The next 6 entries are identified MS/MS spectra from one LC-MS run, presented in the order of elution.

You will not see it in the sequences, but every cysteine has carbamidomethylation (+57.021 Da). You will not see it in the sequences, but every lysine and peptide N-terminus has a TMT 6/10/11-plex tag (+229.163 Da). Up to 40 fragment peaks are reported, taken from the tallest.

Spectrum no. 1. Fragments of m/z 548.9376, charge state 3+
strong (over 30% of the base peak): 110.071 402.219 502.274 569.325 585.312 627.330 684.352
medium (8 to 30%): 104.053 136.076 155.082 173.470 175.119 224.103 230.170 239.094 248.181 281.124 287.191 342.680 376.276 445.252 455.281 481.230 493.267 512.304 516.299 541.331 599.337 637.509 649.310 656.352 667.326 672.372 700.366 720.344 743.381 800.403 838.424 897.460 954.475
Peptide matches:
  DGPQGPGSAM(ox)GGAAAR - firm, 98%
Mods: oxidation on M10
Error: +1.3 ppm
Protein's organism: Chaetomium thermophilum
Identified fragments: imm(M) 104.053; y1+ 175.119; cleaved tag 230.170; b2+ 402.219; y5+ 445.252; y11++ 481.230; y6+ 502.274; y7-CH4SO+ 585.312; a4+ 599.337; b4+ 627.330; y7+ 649.310; a5+ 656.352; b5-NH3+ 667.326; b5+ 684.352; y8+ 720.344; y9-CH4SO+ 743.381; y10-CH4SO+ 800.403; b7+ 838.424; y11-CH4SO+ 897.460; y12-CH4SO+ 954.475

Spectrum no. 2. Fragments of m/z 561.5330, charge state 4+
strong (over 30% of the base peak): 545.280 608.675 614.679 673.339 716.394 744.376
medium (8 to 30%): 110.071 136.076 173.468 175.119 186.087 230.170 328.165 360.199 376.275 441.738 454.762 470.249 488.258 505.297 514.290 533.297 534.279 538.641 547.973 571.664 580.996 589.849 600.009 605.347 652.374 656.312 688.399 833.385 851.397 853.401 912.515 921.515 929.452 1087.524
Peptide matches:
  FAGGPGPSGAGAGTGQAQGQGQR - good, 90%
Mods: only the fixed ones
Error: -0.6 ppm
Protein's organism: Chaetomium thermophilum
Identified fragments: y1+ 175.119; internal-GQ 186.087; cleaved tag 230.170; y3+ 360.199; y4-H2O+ 470.249; y4+ 488.258; b3+ 505.297; y5+ 545.280; y6-NH3+ 656.312; y6+ 673.339; a6+ 688.399; b6+ 716.394; y7+ 744.376; y9+ 929.452; y11+ 1087.524

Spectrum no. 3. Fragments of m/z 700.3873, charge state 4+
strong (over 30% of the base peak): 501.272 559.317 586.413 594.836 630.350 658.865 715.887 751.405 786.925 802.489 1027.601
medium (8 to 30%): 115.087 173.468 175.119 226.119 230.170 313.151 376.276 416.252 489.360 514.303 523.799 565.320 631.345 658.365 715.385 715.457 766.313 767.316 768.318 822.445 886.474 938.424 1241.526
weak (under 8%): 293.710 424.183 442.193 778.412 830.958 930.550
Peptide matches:
  KEDSGAAAAGNAAAQPQSEPLK - firm, 99%
Mods: only the fixed ones
Error: +0.8 ppm
Protein's organism: Chaetomium thermophilum
Identified fragments: internal-QP 226.119; cleaved tag 230.170; y3++ 293.710; internal-PQS 313.151; y1+ 376.276; b3++ 416.252; internal-PQSE 442.193; y2+ 489.360; y7++ 514.303; b6++ 523.799; b7++ 559.317; y3+ 586.413; b8++ 594.836; b9++ 630.350; b10++ 658.865; y4+ 715.457; b11++ 715.887; b12++ 751.405; b13-NH3++ 778.412; b13++ 786.925; y5+ 802.489; b14++ 822.445; b15++ 886.474; y6+ 930.550; y7+ 1027.601

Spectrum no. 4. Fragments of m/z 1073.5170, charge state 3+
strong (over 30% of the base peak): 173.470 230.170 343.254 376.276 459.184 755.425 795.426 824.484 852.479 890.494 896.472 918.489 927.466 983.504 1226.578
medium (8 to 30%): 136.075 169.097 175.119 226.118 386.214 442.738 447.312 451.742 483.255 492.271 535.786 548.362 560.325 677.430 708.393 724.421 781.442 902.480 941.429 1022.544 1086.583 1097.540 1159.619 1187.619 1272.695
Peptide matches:
  LPSNNYPATTSGDASNSTNNSTSCTAK - firm, 99%
Mods: only the fixed ones
Error: +2.9 ppm
Protein's organism: Chaetomium thermophilum
Identified fragments: imm(Y) 136.075; internal-PA 169.097; cleaved tag 230.170; b1+ 343.254; y1+ 376.276; y2+ 447.312; y7-H2O++ 483.255; y3+ 548.362; y4+ 708.393; b5+ 755.425; y5+ 795.426; a6+ 890.494; y6+ 896.472; b6+ 918.489; y7+ 983.504; b8+ 1086.583; y8+ 1097.540; b9+ 1187.619

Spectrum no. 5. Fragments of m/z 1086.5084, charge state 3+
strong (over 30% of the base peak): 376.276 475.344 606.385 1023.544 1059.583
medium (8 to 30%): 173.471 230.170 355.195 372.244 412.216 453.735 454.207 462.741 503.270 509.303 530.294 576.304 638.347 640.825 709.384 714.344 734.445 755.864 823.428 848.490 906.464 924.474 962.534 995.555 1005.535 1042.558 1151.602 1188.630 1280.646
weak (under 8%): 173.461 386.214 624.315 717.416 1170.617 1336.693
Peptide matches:
  AAHEANTVQEM(ox)TM(ox)SCFEPNNQMVK - firm, 99%
Mods: oxidation on M11 and oxidation on M13
Error: +0.2 ppm
Protein's organism: Chaetomium thermophilum
Identified fragments: cleaved tag 230.170; b5++ 355.195; b2+ 372.244; y1+ 376.276; b6++ 412.216; b7-H2O++ 453.735; internal-PNNQ 454.207; b7++ 462.741; y2+ 475.344; b8-H2O++ 503.270; b3+ 509.303; y7++ 530.294; b9++ 576.304; y3+ 606.385; b4+ 638.347; b10++ 640.825; b5+ 709.384; b11++ 714.344; y4-NH3+ 717.416; y4+ 734.445; b12-H2O++ 755.864; b6+ 823.428; y5+ 848.490; b7-H2O+ 906.464; b7+ 924.474; y6+ 962.534; a8+ 995.555; b8-H2O+ 1005.535; b8+ 1023.544; y7-NH3+ 1042.558; y7+ 1059.583; b9+ 1151.602; y8-H2O+ 1170.617; y8+ 1188.630; b10+ 1280.646

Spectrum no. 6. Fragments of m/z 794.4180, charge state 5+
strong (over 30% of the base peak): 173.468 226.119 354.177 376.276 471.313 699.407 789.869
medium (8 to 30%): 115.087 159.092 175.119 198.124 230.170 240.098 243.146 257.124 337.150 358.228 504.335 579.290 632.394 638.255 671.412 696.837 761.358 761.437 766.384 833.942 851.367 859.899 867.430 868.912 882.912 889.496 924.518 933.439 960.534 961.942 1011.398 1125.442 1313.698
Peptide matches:
  QLPMPQTSQQQQVPQQPQPQQPQQAQEQQK - good, 90%
Mods: only the fixed ones
Error: +4.0 ppm
Protein's organism: Chaetomium thermophilum
Identified fragments: cleaved tag 230.170; internal-PQQ 354.177; b1+ 358.228; y1+ 376.276; b2+ 471.313; y2+ 504.335; internal-PQQPQ 579.290; y3+ 632.394; a4+ 671.412; b4+ 699.407; y4+ 761.437; y12++ 833.942; y5+ 889.496; b6+ 924.518; y6+ 960.534; y9+ 1313.698

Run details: Sample source (organism): Thermochaetoides thermophila. Recorded for this sample: strain: CGMCC 3.17990; material: mycelium; medium: CCM medium; time: 3 days growth; temperature: 30, 50 and 55 °C mixed in one TMT set; fraction: 4. Protease for the digest: trypsin. The mass spectrometer used was Q Exactive Plus, with HCD as the fragmentation method.